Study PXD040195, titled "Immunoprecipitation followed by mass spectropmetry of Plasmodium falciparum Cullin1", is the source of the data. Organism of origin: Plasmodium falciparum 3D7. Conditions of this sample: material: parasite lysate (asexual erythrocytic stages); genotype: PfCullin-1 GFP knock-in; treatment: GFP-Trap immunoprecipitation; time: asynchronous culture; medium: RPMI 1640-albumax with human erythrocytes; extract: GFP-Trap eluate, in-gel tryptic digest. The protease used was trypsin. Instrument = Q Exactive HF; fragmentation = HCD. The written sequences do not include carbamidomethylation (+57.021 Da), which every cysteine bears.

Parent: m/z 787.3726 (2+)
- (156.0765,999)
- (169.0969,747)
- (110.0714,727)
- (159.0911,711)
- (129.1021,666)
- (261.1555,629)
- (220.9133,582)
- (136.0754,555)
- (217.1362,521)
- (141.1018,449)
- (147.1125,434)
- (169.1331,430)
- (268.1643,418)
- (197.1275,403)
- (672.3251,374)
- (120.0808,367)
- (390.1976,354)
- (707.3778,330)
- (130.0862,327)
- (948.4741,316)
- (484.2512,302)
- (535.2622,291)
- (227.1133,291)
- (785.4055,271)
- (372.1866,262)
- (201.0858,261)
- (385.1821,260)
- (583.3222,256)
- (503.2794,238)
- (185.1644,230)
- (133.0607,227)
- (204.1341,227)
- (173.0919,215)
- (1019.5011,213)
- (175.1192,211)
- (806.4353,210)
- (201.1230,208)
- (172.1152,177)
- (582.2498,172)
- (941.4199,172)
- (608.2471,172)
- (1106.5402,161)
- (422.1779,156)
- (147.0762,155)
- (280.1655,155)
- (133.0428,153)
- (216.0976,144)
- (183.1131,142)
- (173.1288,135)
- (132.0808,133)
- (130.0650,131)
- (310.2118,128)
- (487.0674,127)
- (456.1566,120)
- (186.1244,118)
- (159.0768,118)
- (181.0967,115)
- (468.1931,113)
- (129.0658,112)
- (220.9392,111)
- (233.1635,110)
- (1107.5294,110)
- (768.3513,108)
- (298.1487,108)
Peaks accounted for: 175.1192: y1 +R, 422.1779: y3 +CS, 535.2622: y4 +L, 672.3251: y5 +H, 785.4055: y6 +L, 948.4741: y7 +Y, 1019.5011: y8 +A, 1106.5402: y9 +S, 468.1931: b4, 608.2471: b6-H2O, 181.0967: a2, 280.1655: a3, 110.0714: imm(H), 133.0428: imm(C(cam)), 136.0754: imm(Y)
Peptide call: [Gln->pyro-Glu]-QPVCSAYLHLCSR
How sure: 90%
Modified residues: cyclisation to pyroglutamate on the N-terminus; Elemental formula: C67H104N20O20S2; Mass error: +8.2 ppm; Share of listed intensity explained: 22%; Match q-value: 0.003; From protein: High molecular weight rhoptry protein 2 (RhopH2, C0H571); Observed mass: 1572.731 Da